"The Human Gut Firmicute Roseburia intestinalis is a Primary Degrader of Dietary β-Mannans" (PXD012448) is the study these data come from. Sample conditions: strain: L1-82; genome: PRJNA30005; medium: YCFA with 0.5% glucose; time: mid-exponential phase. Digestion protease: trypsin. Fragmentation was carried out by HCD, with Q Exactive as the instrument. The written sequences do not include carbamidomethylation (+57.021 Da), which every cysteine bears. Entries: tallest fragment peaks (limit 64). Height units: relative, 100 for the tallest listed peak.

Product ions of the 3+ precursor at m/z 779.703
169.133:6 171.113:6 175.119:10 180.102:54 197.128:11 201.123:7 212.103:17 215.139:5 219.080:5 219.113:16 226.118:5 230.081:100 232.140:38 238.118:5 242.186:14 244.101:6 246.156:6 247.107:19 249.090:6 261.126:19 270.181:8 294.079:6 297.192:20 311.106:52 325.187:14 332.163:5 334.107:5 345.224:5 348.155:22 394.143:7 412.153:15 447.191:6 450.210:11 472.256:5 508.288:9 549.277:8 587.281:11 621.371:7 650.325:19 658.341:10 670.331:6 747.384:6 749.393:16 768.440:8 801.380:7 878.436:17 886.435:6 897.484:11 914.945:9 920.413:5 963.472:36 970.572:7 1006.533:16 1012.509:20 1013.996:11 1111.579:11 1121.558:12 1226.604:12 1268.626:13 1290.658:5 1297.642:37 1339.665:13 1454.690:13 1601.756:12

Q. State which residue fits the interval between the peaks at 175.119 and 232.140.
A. A difference of 57.021 is observed; it matches glycine (G), residue mass 57.021.

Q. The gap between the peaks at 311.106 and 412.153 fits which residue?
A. The gap is 101.047, which matches threonine (T), residue mass 101.048.

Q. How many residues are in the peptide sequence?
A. Residues: 20.

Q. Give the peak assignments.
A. y(1) (175.119) | internal PGG (212.103) | y(2) (232.140) | b(2)-CH4SO (247.107) | b(2) (311.106) | internal PGGI (325.187) | b(3)-CH4SO (348.155) | b(3)-H2O (394.143) | b(3) (412.153) | y(3) (450.210) | internal PGGIF (472.256) | y(4) (549.277) | internal PGGIFD (587.281) | y(5) (650.325) | y(11) 2+ (670.331) | y(6) (749.393) | y(13) 2+ (801.380) | y(7) (878.436) | y(15) 2+ (886.435) | y(16) 2+ (914.945) | y(17) 2+ (963.472) | y(8) (1006.533) | y(18) 2+ (1013.996) | y(9) (1121.558) | y(10) (1268.626) | y(11) (1339.665) | y(12) (1454.690) | y(13) (1601.756)

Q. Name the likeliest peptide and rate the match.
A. YM[Oxidation]TPGGIFDAFDKEVTVW[Dioxidation]GR
Assignment confidence: 90%

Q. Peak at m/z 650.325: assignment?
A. The peak at m/z 650.325 is assigned to y(5), which represents the last 5 residues (TVWGR), charge 1+.

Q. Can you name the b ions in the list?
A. b2 and b3.

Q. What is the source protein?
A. Electron transfer flavoprotein small subunit (carD, C7G574), residues 185 to 204.